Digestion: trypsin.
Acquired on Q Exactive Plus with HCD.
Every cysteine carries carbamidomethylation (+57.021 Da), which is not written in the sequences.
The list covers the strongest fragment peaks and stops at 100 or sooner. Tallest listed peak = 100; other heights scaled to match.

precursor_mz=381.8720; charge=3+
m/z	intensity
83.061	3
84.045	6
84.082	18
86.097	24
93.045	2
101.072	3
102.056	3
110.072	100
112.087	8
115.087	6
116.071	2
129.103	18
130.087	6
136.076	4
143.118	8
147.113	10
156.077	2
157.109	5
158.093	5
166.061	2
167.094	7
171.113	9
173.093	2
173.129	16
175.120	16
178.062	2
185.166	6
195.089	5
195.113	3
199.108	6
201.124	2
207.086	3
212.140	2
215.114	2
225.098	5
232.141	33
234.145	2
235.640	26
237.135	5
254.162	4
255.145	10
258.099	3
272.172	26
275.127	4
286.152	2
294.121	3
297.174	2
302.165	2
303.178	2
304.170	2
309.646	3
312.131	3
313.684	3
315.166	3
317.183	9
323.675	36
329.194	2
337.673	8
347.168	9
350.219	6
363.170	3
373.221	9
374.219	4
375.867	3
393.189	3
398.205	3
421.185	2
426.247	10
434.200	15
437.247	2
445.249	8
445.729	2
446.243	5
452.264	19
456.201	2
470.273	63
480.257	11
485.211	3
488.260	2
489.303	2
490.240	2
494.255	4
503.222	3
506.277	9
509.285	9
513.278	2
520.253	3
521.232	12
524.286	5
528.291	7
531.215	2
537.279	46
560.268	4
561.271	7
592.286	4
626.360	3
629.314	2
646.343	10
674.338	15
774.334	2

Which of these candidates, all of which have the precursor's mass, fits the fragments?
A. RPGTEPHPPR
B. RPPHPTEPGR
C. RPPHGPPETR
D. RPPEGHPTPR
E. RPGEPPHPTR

D, sequence RPPEGHPTPR.

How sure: very strong, 99%
Fragment annotation: {"imm H": 110.07, "y4": 470.27, "b5": 537.28, "y6-H2O 2+": 323.68, "y2": 272.17, "y4 2+": 235.64, "y4-H2O": 452.26, "y1": 175.12, "b6": 674.34, "b4": 480.26, "y2-NH3": 255.15, "y6-H2O": 646.34, "y3": 373.22, "int PT-CO": 171.11, "a5": 509.29, "imm R-NH3": 112.09, "b6 2+": 337.67, "int GH-CO": 167.09, "int PT": 199.11, "imm E-H2O": 84.05, "y1-NH3": 158.09, "b2-NH3": 237.14, "y1-H2O": 157.11, "int GH": 195.09, "y9 2+": 494.26, "b2": 254.16, "imm E": 102.06, "b5-NH3": 520.25, "int PP": 195.11, "int GHPT": 393.19, "precursor-H2O 3+": 375.87, "y8 2+": 445.73, "y5 2+": 304.17, "int PEGH": 421.19}